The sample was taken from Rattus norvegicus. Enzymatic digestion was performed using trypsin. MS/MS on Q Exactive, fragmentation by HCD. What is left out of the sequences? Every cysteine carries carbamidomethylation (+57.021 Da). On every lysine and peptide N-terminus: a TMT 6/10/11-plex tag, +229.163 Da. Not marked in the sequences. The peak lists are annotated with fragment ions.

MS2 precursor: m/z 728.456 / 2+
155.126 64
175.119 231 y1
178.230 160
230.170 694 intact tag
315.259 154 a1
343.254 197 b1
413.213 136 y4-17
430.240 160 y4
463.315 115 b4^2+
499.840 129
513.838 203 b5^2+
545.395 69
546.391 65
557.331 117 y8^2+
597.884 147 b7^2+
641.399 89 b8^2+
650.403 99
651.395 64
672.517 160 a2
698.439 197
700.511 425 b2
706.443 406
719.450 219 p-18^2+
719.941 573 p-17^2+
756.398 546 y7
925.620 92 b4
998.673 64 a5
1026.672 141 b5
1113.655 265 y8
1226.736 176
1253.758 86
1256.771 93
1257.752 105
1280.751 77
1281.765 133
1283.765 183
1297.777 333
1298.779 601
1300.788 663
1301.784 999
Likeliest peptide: IKPQTPASR
P(correct): 0.99
Monoisotopic mass: 1454.8975 Da
Share of listed intensity explained: 50%
Cleavages seen: 6 of 8
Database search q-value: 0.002
Measured neutral mass: 1454.897 Da
Order not fixed by the main ion series: P3-Q4, P6-A7